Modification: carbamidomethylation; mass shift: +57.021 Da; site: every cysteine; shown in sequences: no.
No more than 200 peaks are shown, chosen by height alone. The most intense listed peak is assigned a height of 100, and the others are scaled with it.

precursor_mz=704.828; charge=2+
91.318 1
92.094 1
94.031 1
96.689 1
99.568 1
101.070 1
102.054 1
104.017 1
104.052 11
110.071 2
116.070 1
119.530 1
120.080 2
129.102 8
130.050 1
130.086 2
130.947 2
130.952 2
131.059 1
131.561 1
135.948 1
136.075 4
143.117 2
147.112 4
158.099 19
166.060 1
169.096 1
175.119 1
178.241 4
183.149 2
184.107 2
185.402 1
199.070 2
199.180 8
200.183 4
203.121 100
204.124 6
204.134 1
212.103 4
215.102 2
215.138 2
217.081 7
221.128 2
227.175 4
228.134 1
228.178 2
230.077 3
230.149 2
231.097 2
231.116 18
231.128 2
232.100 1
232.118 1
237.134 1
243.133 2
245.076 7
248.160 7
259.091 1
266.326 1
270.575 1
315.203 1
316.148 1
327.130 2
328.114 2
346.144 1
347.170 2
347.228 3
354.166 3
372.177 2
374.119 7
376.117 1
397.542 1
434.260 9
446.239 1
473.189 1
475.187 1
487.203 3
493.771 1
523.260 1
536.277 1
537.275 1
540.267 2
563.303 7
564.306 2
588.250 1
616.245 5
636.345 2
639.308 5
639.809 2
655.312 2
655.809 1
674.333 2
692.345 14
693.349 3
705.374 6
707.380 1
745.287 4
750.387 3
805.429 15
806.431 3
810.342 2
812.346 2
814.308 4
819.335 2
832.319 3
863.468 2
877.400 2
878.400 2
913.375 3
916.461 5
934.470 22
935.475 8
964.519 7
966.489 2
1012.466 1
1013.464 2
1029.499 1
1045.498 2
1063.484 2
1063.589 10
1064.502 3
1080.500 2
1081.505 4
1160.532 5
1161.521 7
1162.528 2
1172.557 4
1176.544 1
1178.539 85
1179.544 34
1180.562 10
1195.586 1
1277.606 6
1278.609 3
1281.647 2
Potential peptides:
- MVN[Deamidated]EELEESVTK [0.99]
PTMs: deamidation on N3; Chemical formula: C58H97N13O25S; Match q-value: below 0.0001; Stretches of unproven order: none
Fragment annotation: 102.05 immonium E, 104.05 immonium M, 129.10 y1-H2O, 130.09 y1-NH3, 147.11 y1, 199.07 internal-ES-H2O, 203.12 a2, 204.12 a2 isotope, 215.10 internal-VN[Deamidated], 215.14 internal-EL-CO, 217.08 internal-ES, 230.15 y2-H2O, 231.10 internal-EE-CO, 231.12 b2, 232.12 b2 isotope, 243.13 internal-EL, 245.08 internal-N[Deamidated]E, 248.16 y2, 259.09 internal-EE, 316.15 internal-ESV, 346.14 b3, 347.23 y3, 354.17 internal-EEL-H2O, 372.18 internal-EEL, 374.12 internal-N[Deamidated]EE, 434.26 y4, 473.19 internal-VN[Deamidated]EE, 475.19 b4, 487.20 internal-N[Deamidated]EEL, 523.26 y9-H2O++, 563.30 y5, 564.31 y5 isotope, 639.31 y11++, 639.81 y11++ isotope, 674.33 y6-H2O, 692.35 y6, 693.35 y6 isotope, 805.43 y7, 806.43 y7 isotope, 916.46 y8-H2O, 934.47 y8, 935.48 y8 isotope, 1045.50 y9-H2O, 1160.53 y10-H2O, 1161.52 y10-NH3, 1162.53 y10-NH3 isotope, 1178.54 y10, 1179.54 y10 isotope, 1277.61 y11, 1278.61 y11 isotope

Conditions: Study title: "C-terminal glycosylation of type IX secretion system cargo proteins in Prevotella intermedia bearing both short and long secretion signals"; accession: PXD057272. The biological source of the sample is Prevotella intermedia ATCC 25611 = DSM 20706. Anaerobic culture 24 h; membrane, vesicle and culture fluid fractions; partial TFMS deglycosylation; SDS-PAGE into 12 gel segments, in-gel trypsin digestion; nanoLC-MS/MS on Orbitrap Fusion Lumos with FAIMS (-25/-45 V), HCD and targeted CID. Sample conditions: strain: ATCC 25611; medium: brain-heart infusion and tryptic soy broth with hemin, vitamin K and cysteine; time: 24 h growth. Proteins were digested with trypsin. MS instrument: Orbitrap Fusion Lumos | fragmentation: HCD.